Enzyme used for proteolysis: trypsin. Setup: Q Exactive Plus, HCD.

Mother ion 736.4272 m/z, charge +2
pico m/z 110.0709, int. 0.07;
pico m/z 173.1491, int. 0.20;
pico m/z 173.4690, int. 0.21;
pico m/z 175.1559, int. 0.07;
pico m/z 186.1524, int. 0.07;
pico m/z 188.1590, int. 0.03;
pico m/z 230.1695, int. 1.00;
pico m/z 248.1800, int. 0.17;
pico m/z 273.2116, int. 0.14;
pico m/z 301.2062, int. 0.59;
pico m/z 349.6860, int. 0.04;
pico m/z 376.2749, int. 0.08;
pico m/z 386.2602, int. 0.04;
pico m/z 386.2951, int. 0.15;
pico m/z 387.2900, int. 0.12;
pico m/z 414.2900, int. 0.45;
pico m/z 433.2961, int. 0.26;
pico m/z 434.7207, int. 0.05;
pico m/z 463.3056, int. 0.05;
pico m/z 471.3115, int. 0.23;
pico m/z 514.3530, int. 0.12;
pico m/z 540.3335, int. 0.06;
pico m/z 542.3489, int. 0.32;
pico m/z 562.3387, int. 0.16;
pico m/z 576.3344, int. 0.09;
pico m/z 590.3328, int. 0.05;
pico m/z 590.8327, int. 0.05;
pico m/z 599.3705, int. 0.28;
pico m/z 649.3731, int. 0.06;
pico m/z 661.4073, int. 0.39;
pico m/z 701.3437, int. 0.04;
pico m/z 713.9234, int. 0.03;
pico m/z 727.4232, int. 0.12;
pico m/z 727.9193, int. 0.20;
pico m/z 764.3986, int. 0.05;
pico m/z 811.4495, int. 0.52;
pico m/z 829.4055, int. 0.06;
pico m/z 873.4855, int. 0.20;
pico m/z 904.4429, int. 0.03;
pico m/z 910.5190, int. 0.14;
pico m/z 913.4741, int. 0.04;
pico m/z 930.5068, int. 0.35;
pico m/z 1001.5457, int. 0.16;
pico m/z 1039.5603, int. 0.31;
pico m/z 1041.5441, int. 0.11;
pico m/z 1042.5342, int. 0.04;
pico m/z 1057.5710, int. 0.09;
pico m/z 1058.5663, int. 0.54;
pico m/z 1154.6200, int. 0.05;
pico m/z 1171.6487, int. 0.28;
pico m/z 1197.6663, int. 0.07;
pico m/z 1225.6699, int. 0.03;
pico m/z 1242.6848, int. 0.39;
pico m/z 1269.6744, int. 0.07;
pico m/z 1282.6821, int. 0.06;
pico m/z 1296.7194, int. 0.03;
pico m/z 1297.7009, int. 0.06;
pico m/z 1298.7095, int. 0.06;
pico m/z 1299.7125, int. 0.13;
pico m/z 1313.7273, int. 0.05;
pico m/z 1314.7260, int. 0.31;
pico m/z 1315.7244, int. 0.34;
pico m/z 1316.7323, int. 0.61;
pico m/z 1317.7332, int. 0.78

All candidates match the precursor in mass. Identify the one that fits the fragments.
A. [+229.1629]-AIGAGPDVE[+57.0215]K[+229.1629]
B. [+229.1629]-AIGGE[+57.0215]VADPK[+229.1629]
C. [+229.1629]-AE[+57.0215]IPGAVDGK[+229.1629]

The answer is A.

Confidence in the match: 90%
Ions assigned: 230.1695 = cleaved tag; 273.2116 = a1; 301.2062 = b1; 376.2749 = y1; 386.2951 = a2; 414.2900 = b2; 471.3115 = b3; 514.3530 = a4; 542.3489 = b4; 562.3387 = y2; 599.3705 = b5; 661.4073 = y3; 727.4232 = prec-H2O++; 727.9193 = prec-NH3++; 811.4495 = b7; 873.4855 = y5; 910.5190 = b8; 913.4741 = y6-NH3; 930.5068 = y6; 1001.5457 = y7; 1041.5441 = y8-NH3; 1058.5663 = y8; 1154.6200 = y9-NH3; 1171.6487 = y9